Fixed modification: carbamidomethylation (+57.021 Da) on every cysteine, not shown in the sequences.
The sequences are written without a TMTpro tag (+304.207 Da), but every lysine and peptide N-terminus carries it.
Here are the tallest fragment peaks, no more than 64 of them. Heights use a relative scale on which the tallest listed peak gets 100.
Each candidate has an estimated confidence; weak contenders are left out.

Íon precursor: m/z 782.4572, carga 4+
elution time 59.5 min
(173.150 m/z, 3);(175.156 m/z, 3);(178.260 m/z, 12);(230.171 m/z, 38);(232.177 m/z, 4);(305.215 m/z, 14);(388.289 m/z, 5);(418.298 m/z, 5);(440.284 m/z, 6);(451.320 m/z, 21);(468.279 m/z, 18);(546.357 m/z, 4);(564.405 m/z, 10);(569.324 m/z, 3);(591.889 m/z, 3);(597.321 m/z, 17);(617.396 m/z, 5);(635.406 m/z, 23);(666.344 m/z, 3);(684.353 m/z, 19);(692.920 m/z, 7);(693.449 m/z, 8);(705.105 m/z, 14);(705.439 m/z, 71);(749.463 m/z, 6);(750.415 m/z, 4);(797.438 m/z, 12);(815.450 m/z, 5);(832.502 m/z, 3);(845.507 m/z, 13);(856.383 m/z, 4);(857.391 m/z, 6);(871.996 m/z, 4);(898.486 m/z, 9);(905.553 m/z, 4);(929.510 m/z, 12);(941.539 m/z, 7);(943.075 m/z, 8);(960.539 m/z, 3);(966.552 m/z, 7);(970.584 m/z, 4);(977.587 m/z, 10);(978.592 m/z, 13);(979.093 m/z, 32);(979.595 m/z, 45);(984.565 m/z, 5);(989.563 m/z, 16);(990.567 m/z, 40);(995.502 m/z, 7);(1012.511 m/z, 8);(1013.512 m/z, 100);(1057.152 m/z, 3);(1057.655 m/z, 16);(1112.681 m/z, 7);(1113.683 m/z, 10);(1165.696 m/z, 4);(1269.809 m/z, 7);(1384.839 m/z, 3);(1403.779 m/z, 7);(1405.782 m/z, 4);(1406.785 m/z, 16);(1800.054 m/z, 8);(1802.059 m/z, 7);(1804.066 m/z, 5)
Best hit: YESLTDPSKLDSGKELK
Confidence: very strong
Calculated mass: 3125.7966 Da; Error: +1.0 ppm; Share of listed intensity explained: 53%; Cleavages seen: 13 of 16; From protein: Heat shock protein HSP 90-beta (Hsp90ab1, P11499); Organism: Mus musculus; Precursor neutral mass: 3125.800 Da
Peak labels:
(173.150 m/z, 3) ?;(175.156 m/z, 3) ?;(178.260 m/z, 12) ?;(230.171 m/z, 38) ?;(232.177 m/z, 4) ?;(305.215 m/z, 14) cleaved tag;(388.289 m/z, 5) ?;(418.298 m/z, 5) ?;(440.284 m/z, 6) a1;(451.320 m/z, 21) y1;(468.279 m/z, 18) b1;(546.357 m/z, 4) ?;(564.405 m/z, 10) y2;(569.324 m/z, 3) a2;(591.889 m/z, 3) y5++;(597.321 m/z, 17) b2;(617.396 m/z, 5) internal PSK;(635.406 m/z, 23) y6++;(666.344 m/z, 3) b3-H2O;(684.353 m/z, 19) b3;(692.920 m/z, 7) y7++;(693.449 m/z, 8) y3;(705.105 m/z, 14) ?;(705.439 m/z, 71) y11+++;(749.463 m/z, 6) y8++;(750.415 m/z, 4) ?;(797.438 m/z, 12) b4;(815.450 m/z, 5) b9++;(832.502 m/z, 3) ?;(845.507 m/z, 13) internal PSKLD;(856.383 m/z, 4) ?;(857.391 m/z, 6) ?;(871.996 m/z, 4) b10++;(898.486 m/z, 9) b5;(905.553 m/z, 4) ?;(929.510 m/z, 12) b11++;(941.539 m/z, 7) ?;(943.075 m/z, 8) ?;(960.539 m/z, 3) ?;(966.552 m/z, 7) ?;(970.584 m/z, 4) ?;(977.587 m/z, 10) ?;(978.592 m/z, 13) ?;(979.093 m/z, 32) ?;(979.595 m/z, 45) ?;(984.565 m/z, 5) ?;(989.563 m/z, 16) ?;(990.567 m/z, 40) ?;(995.502 m/z, 7) b6-H2O;(1012.511 m/z, 8) ?;(1013.512 m/z, 100) b6;(1057.152 m/z, 3) ?;(1057.655 m/z, 16) y11++;(1112.681 m/z, 7) ?;(1113.683 m/z, 10) ?;(1165.696 m/z, 4) y13++;(1269.809 m/z, 7) y6;(1384.839 m/z, 3) y7;(1403.779 m/z, 7) ?;(1405.782 m/z, 4) ?;(1406.785 m/z, 16) ?;(1800.054 m/z, 8) ?;(1802.059 m/z, 7) ?;(1804.066 m/z, 5) ?

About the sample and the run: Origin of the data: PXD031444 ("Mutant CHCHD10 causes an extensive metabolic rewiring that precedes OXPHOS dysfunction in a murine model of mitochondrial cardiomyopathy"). This one is from Mus musculus. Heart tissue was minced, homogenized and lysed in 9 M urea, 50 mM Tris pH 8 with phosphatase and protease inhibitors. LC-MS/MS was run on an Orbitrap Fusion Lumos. Sample details: material: heart. The proteins were cleaved with trypsin. For these measurements the instrument was Orbitrap Fusion Lumos and fragmentation was done by HCD.